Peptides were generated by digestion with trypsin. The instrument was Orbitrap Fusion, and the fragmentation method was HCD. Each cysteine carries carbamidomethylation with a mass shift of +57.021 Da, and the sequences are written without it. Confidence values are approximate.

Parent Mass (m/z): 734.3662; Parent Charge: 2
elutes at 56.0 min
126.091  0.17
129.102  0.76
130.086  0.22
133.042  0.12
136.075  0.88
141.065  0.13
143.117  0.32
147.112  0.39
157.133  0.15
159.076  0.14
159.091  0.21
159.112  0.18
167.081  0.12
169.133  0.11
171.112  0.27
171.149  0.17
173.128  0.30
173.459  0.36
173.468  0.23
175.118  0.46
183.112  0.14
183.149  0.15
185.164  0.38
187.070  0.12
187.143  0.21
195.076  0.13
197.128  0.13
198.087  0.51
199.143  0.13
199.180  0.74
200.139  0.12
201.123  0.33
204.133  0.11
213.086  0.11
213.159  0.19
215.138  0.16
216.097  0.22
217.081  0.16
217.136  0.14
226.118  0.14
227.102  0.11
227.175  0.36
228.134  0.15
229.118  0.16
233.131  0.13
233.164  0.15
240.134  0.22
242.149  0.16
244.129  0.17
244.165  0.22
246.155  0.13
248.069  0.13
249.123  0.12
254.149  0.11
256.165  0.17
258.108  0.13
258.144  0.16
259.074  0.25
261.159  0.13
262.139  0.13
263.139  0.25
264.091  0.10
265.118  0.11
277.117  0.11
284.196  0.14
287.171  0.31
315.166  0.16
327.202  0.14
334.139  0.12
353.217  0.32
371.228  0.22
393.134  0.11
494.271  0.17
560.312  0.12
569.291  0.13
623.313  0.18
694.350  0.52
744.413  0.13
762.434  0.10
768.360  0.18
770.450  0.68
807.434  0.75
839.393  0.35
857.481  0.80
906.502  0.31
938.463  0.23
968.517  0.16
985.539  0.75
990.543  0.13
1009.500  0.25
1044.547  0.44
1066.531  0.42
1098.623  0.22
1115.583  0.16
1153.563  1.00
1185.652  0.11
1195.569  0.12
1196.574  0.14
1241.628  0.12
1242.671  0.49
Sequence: ASGVSCVIAETFAR, very high
Modified residues: only the fixed ones
Elemental formula: C62H102N18O21S
Error: -0.6 ppm
Matched intensity: 24%
Bond coverage: 11 of 13
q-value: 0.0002
Residues the ladder does not order: A1-S2, T11-F12
Peak annotations: y10 1153.56, y7 807.43, y6 694.35, b3-H2O 198.09, y1 175.12, y9 1066.53, y8 906.50, a4 287.17, b3 216.10, y5 623.31, y4 494.27, int. SGV 244.13, b4 315.17, int. SGV-H2O 226.12, b2 159.08, int. VIA 284.20, b2-H2O 141.07, y2 246.16, imm C(cam) 133.04
Looks chimeric with: LGTGEAVAFDMIDK, charge 2, m/z 733.86; its peaks: y1 147.11, b2 171.11, y2 262.14, y6 768.36, y7 839.39, y8 938.46, y9 1009.50, y11 1195.57